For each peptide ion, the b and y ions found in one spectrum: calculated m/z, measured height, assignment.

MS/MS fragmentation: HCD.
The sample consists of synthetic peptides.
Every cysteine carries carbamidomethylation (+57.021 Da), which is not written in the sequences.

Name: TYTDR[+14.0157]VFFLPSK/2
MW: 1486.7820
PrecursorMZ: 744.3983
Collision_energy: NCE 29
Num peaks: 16
147.11 9 y1
234.14 11 y2
265.12 3 b2
331.20 81 y3
444.28 10 y4
504.31 5 y8²⁺
522.76 3 b8²⁺
579.30 3 b9²⁺
591.35 2 y5
738.42 1 y6
750.38 2 b6
897.45 7 b7
1044.51 23 b8
1157.60 100 b9
1223.68 3 y10
1341.68 6 b11

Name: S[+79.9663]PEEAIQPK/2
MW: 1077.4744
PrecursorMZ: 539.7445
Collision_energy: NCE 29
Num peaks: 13
147.11 4 y1
244.17 53 y2
265.06 5 b2
372.22 11 y3
394.10 6 b3
456.25 67 y8²⁺
485.31 15 y4
523.14 2 b4
556.35 33 y5
594.18 1 b5
685.39 100 y6
814.43 28 y7
911.48 8 y8

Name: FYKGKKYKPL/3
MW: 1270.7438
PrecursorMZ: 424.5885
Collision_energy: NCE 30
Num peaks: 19
132.10 6 y1
229.15 89 y2
311.14 6 b2
312.68 2 b5²⁺
324.71 4 y5²⁺
357.25 8 y3
376.73 7 b6²⁺
388.76 2 y6²⁺
417.27 14 y7²⁺
481.31 67 y8²⁺
496.26 3 b4
520.31 8 y4
522.31 16 b8²⁺
562.84 100 y9²⁺
570.83 4 b9²⁺
624.35 4 b5
648.41 10 y5
833.52 15 y7
915.51 2 b7

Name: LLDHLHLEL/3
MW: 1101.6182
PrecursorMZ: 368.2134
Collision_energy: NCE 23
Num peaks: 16
132.10 52 y1
227.18 7 b2
261.14 7 y2
365.21 61 b6²⁺
374.23 4 y3
381.22 16 y6²⁺
421.75 35 b7²⁺
438.73 24 y7²⁺
479.26 7 b4
486.27 100 b8²⁺
495.27 75 y8²⁺
592.35 5 b5
624.37 7 y5
729.40 63 b6
761.43 4 y6
876.46 5 y7

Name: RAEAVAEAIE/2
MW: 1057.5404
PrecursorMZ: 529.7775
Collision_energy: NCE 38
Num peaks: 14
148.06 39 y1
261.14 20 y2
264.15 2 b5²⁺
299.67 7 b6²⁺
357.19 4 b3
364.19 3 b7²⁺
428.23 7 b4
456.25 1 b9²⁺
527.29 26 b5
598.33 33 b6
702.37 7 y7
727.37 100 b7
798.41 72 b8
911.49 5 b9

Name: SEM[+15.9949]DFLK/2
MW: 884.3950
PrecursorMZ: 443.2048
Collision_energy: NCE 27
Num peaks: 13
147.11 38 y1
217.08 36 b2
260.20 17 y2
335.17 5 y5²⁺
364.12 2 b3
399.69 7 y6²⁺
407.27 15 y3
479.14 7 b4
522.29 24 y4
626.21 4 b5
669.33 100 y5
739.30 1 b6
798.37 15 y6

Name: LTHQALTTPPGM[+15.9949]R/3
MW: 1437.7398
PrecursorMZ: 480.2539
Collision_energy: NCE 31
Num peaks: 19
175.12 5 y1
215.14 6 b2
238.62 8 y4²⁺
276.15 2 b5²⁺
287.14 100 y5²⁺
337.67 1 y6²⁺
352.20 10 b3
379.18 5 y3
383.22 1 b7²⁺
476.23 82 y4
480.26 30 b4
482.27 2 b9²⁺
551.29 35 b5
573.28 84 y5
664.38 21 b6
674.33 7 y6
765.43 8 b7
775.38 6 y7
866.47 5 b8

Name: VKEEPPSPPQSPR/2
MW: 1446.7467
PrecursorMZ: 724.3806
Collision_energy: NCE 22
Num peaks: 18
175.12 2 y1
228.17 17 b2
272.17 3 y2
357.21 10 b3
359.20 4 y3
481.76 36 y9²⁺
486.26 70 b4
487.26 11 y4
546.28 3 y10²⁺
583.31 6 b5
674.85 10 y12²⁺
681.37 26 y6
767.39 16 b7
768.40 7 y7
865.45 13 y8
962.51 100 y9
1091.55 12 y10
1220.59 21 y11